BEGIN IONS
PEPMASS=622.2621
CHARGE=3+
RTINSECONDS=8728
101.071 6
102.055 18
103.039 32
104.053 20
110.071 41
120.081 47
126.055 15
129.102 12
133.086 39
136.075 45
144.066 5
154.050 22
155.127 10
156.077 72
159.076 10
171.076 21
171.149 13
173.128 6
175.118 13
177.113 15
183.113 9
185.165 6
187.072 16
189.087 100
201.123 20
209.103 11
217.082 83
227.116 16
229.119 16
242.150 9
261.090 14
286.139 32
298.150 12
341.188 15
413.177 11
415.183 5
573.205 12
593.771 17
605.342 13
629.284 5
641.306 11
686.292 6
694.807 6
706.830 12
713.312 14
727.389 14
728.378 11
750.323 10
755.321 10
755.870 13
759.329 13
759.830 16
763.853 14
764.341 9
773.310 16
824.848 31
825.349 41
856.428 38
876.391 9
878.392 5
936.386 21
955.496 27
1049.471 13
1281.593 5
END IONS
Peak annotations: a2 (189.087), b2 (217.082), y1 (156.077), imm(Y) (136.075), imm(H) (110.071), y14++ isotope (825.349), y14++ (824.848), y8 (936.386), imm(M) (104.053), internal-SL (201.123), imm(E) (102.055), y10++ (593.771), y13++ isotope (759.830), internal-DA (187.072), y2 (227.116), internal-EM (261.090), y13++ (759.329), y9 (1049.471), y5 (573.205), y3 (298.150), y4 (413.177), y2-H2O (209.103), internal-DA-CO (159.076), y13-H2O++ (750.323), internal-SL-H2O (183.113), internal-SL-CO (173.128), y12++ (694.807), y6 (686.292), y11++ (629.284)
Interpretation: SEMEMAHLYSLC[Carbamidomethyl]DAAH
Posterior probability: 0.99
Not ruled out: n/a
Modified residues: carbamidomethylation on C12
Formula: C77H117N21O27S3
Share of listed intensity explained: 55%
Bonds covered: 13 of 15
Protein match: Mitochondrial import receptor subunit TOM70 (TOMM70, O94826)
Observed mass: 1863.764 Da
Residues the ladder does not order: S1-E2, Y9-S10

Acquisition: organism=Homo sapiens. The sample: material: FFPE prostate tissue; method: super-SILAC spike-in, SAX fractionation, Q Exactive. Fragmentation mode: HCD.